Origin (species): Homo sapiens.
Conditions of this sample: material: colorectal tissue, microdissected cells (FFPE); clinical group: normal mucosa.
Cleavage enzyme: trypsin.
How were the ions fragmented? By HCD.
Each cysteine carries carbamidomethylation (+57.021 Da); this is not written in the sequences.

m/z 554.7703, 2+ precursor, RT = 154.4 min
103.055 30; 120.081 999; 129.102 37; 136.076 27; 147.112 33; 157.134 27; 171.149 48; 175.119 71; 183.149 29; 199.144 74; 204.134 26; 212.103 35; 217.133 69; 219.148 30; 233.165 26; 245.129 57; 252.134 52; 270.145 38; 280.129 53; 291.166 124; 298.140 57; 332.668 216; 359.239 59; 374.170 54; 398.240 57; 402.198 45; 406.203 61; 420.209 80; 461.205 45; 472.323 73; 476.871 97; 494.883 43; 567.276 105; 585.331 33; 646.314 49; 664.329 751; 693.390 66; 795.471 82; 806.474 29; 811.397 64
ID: (-17.03)-QSVFPFESGK
Certainty: 0.99
Modified residues: cyclisation to pyroglutamate on the N-terminus
Molecular formula: C52H73N11O16
Error: +2.1 ppm
From protein: Galectin-3 (LGALS3, P17931)
Position in protein: 187-196
Protein's organism: Homo sapiens
Order not fixed by the main ion series: Q1-V3
Explained peaks: 147.11 y1, 204.13 y2, 291.17 y3, 420.21 y4, 567.28 y5, 664.33 y6, 332.67 y6 2+, 811.40 y7, 406.20 y7 2+, 298.14 b3, 129.10 y1-H2O, 402.20 y4-H2O, 646.31 y6-H2O, 280.13 b3-H2O, 270.15 a3, 217.13 int(FP-CO), 245.13 int(FP), 374.17 int(PFE), 461.21 int(PFES), 120.08 F immonium